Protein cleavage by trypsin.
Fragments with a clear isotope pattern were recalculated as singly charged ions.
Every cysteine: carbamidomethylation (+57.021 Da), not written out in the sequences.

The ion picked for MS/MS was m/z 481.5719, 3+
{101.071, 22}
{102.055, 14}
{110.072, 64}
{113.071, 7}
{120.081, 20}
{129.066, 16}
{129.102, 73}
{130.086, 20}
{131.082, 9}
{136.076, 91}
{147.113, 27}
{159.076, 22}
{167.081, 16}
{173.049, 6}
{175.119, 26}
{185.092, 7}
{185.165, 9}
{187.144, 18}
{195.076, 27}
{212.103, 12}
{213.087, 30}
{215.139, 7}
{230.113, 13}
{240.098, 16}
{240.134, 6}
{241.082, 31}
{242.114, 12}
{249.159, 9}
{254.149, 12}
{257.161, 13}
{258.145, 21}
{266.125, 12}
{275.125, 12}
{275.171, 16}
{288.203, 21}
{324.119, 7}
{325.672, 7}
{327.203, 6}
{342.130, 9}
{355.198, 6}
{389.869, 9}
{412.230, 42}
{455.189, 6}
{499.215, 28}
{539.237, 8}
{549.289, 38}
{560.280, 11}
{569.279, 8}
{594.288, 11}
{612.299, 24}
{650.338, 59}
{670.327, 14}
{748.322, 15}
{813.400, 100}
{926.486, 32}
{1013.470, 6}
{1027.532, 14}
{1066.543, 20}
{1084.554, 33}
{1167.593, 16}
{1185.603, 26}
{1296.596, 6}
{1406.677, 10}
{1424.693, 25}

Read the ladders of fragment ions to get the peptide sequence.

Precursor neutral mass is 1441.694 Da (m/z 481.5719, charge state 3+).

The y ions, taken from the C-terminus, build up from water plus a proton (19.018):
y1 147.113: +128.095 = K
y2 275.171: +128.058 = Q
y3 412.230: +137.059 = H
y4 549.289: +137.059 = H
y5 650.338: +101.049 = T
y6 813.400: +163.062 = Y
y7 926.486: +113.086 = L/I
y8 1027.532: +101.046 = T
y9 1084.554: +57.022 = G
y10 1185.603: +101.049 = T
Last y ion to MH+: 257.10 = a gap (could be A + W, or C(+57.02) + P, or E + Q, in either order)

These singly charged ions give only part of the sequence: [257.10 Da]TGTLYTHHQK. Read L as L or I.

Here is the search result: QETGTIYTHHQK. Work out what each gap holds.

- QE: calculated 257.101, observed 257.10
The peptide's calculated mass is 1441.695 Da.

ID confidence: very strong
Fragment assignments: y_1 at 147.113 | y_2 at 275.171 | y_3 at 412.230 | y_4 at 549.289 | y_5 at 650.338 | y_5++ at 325.672 | y_6 at 813.400 | y_7 at 926.486 | y_8 at 1027.532 | y_9 at 1084.554 | y_10 at 1185.603 | b_11 at 1296.596 | y_1-H2O at 129.102 | y_1-NH3 at 130.086 | y_2-H2O at 257.161 | y_2-NH3 at 258.145 | y_9-H2O at 1066.543 | y_10-H2O at 1167.593 | b_2-H2O at 240.098 | b_2-NH3 at 241.082 | b_3-NH3 at 342.130 | b_5-H2O at 499.215 | b_6-H2O at 612.299 | b_9-H2O at 1013.470 | a_1 at 101.071 | a_2 at 230.113 | internal TG-CO at 131.082 | internal TG at 159.076 | internal TI-CO at 187.144 | internal TI at 215.139 | internal HQ at 266.125 | internal HH at 275.125 | internal YTHH at 539.237 | immonium E at 102.055 | immonium H at 110.072 | immonium Y at 136.076